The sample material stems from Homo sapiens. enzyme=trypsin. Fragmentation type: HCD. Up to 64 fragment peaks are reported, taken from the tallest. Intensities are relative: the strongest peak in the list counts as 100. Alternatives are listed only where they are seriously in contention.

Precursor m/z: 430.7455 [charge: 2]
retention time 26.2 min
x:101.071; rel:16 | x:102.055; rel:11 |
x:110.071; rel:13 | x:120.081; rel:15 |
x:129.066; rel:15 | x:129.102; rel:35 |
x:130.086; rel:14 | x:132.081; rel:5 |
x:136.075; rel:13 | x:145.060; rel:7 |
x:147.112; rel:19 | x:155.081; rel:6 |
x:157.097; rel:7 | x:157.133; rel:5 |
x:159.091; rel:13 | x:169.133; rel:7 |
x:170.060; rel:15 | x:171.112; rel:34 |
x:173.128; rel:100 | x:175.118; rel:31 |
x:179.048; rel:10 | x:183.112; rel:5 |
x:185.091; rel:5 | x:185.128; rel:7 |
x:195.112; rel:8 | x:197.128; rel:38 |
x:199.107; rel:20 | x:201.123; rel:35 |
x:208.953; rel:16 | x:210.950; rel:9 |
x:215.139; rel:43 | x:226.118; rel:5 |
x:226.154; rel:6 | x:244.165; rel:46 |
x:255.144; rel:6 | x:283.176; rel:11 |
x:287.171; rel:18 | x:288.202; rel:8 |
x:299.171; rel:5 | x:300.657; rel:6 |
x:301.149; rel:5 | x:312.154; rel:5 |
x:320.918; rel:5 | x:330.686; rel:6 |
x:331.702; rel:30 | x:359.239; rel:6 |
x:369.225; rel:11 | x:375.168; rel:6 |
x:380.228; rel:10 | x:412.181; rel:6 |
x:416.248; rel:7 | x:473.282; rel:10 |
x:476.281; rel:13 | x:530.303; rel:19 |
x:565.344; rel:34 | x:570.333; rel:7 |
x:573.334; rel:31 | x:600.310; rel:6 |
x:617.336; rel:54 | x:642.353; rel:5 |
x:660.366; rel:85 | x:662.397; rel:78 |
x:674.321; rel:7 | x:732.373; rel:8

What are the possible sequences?
TVSPSTIR
Confidence: 99%

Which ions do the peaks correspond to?
173.128	a_2
175.118	y_1
183.112	b_2-H2O
201.123	b_2
287.171	y_5(2+)
288.202	y_2
330.686	y_6(2+)
476.281	y_4
573.334	y_5
642.353	y_6-H2O
660.366	y_6

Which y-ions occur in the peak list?
y1, y2, y4, y5 and y6.